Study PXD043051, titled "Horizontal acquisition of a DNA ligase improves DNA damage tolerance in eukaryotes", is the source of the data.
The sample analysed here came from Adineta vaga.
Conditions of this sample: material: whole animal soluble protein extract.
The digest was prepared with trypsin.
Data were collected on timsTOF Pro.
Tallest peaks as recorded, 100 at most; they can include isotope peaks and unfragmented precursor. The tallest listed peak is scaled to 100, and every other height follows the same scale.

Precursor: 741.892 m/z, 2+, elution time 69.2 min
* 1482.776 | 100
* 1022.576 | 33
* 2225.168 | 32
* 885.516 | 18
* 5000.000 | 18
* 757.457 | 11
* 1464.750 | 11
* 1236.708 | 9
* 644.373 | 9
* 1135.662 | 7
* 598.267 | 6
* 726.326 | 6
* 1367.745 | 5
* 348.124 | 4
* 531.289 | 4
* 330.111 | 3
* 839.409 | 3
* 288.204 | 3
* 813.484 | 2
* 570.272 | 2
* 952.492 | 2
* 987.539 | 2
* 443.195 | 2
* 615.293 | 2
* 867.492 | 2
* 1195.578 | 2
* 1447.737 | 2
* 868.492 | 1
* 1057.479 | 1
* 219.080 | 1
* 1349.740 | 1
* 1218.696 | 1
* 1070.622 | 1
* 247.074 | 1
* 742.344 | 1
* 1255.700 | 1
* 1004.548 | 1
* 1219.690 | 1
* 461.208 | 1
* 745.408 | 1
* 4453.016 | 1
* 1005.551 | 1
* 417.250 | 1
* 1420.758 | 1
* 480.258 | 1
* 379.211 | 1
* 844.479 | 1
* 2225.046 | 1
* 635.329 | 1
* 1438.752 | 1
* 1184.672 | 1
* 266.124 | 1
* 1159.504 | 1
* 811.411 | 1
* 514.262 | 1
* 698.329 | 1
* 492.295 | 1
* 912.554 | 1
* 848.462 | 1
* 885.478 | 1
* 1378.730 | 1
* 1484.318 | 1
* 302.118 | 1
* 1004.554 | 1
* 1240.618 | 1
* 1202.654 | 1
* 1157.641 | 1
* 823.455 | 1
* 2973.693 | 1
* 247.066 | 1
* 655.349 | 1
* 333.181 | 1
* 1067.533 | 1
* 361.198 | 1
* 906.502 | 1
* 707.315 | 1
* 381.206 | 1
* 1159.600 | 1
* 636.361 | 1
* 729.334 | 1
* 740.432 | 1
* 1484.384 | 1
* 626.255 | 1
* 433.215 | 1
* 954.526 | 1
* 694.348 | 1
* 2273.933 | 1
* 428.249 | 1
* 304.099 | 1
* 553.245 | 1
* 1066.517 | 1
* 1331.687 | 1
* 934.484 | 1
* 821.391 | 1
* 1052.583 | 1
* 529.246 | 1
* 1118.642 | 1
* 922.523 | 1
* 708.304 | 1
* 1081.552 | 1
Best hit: DMTIHQILNEIR [high, 99%]
Calculated mass: 1481.7660 Da
Bond coverage: 10 of 11
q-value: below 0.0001
Neutral mass: 1481.769 Da
Fragment assignments:
219.080 a2+
247.074 b2+
266.124 HQ internal
288.204 y2+
330.111 b3-H2O+
348.124 b3+
379.211 IHQ internal
417.250 y3+
433.215 a4+
443.195 b4-H2O+
461.208 b4+
480.258 TIHQ internal
492.295 IHQI internal
514.262 y4-NH3+
531.289 y4+
570.272 a5+
598.267 b5+
644.373 y5+
698.329 a6+
726.326 b6+
757.457 y6+
811.411 a7+
821.391 b7-H2O+
839.409 b7+
885.516 y7+
934.484 b8-H2O+
952.492 b8+
1022.576 y8+
1118.642 y9-NH3+
1135.662 y9+
1195.578 b10+
1218.696 y10-H2O+
1219.690 y10-H2O+ 13C
1236.708 y10+
1349.740 y11-H2O+
1367.745 y11+
1482.776 precursor+